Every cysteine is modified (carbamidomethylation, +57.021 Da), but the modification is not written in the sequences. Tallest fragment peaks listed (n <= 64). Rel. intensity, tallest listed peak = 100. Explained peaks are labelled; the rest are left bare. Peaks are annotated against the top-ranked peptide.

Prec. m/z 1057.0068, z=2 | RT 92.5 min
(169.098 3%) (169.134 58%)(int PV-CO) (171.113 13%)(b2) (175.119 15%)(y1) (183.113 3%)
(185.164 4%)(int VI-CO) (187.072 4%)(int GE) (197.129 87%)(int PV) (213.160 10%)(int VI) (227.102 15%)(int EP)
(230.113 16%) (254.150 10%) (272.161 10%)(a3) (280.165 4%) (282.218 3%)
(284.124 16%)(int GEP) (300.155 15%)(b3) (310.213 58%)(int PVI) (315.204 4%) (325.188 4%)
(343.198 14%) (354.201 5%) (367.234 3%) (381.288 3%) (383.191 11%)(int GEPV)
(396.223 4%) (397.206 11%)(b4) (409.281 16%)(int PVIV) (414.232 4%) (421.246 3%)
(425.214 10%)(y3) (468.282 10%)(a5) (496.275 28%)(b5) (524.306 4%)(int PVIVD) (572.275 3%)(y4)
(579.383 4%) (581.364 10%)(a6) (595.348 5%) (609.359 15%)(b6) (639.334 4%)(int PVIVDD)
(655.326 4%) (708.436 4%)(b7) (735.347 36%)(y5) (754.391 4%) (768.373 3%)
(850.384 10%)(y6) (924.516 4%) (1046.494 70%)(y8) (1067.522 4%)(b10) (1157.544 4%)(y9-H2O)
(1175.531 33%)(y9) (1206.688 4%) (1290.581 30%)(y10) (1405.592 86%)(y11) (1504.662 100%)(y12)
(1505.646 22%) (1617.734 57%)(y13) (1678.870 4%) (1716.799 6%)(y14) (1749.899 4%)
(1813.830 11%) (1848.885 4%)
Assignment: LGEPVIVDDEPVDYFSYR - 99%
Chemical formula: C97H141N21O32; Bonds covered: 14 of 17; Residues whose order the peaks leave open: L1-G2, P11-V12, S16-Y17

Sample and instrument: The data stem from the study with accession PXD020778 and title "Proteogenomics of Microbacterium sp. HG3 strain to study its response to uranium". Sample organism: Microbacterium sp. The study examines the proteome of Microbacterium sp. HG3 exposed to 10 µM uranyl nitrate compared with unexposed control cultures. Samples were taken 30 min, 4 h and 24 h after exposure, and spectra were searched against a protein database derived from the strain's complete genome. Conditions of this sample: strain: HG3. The protein sample was treated with trypsin for digestion. The measurements were made on Q Exactive HF.